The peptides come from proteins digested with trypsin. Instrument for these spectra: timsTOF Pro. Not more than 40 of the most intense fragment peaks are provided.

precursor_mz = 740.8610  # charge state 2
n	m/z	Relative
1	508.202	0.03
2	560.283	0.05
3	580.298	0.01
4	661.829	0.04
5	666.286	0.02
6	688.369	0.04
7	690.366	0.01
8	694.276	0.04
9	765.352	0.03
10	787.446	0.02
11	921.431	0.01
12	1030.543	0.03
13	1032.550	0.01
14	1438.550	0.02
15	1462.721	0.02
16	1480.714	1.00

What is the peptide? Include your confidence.
TGYEGWVKPGMQK, near certain

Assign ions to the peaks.
mz,ion
508.20,b5
560.28,y5
580.30,y10^2
661.83,y11^2
666.29,a6
688.37,y6
694.28,b6
787.45,y7
921.43,b8
1030.54,y9
1480.71,precursor

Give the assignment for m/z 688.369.
m/z 688.369 is due to y6, that is, the last 6 residues (KPGMQK), charge 1+.

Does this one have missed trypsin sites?
None present.

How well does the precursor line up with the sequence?
Compared with the calculated m/z (740.8663), the error amounts to -7.1 ppm.

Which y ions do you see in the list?
y5, y6, y7, y9, y10 and y11.